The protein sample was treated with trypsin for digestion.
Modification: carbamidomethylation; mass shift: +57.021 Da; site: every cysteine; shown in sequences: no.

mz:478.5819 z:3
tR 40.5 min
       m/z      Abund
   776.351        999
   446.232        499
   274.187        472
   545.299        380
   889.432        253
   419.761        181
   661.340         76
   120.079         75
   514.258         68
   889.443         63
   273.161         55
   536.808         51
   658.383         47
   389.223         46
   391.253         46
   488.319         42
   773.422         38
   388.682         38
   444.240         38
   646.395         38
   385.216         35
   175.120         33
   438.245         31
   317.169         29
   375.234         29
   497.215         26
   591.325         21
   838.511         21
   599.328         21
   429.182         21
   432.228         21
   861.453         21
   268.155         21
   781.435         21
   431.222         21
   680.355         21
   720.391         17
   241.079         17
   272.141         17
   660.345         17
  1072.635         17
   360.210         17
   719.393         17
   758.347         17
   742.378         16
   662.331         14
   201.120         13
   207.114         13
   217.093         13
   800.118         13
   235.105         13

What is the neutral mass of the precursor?
The neutral mass is 1432.724 Da, from (m/z − 1.00728) × 3.

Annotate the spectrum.
y_1 +R at 175.120, y_2 +V at 274.187, y_3 +D at 389.223, y_4 +G at 446.232, y_5 +V at 545.299, y_5(2+) at 273.161, y_6 +I at 658.383, y_7 +D at 773.422, b_3 +LRD at 385.216, b_4 +E at 514.258, b_5 +F at 661.340, b_6 +D at 776.351, b_6(2+) at 388.682, b_7 +I at 889.443, b_6-H2O at 758.347, a_7 at 861.453, immonium F at 120.079

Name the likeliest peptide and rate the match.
{"LRDEFDIVGDVR": 0.99}

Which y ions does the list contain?
y1, y2, y3, y4, y5, y6 and y7.

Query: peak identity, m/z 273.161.
m/z 273.161 is identified as y_5(2+), representing the last 5 residues (VGDVR), charge 2+.

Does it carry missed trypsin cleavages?
1 skipped, after R2.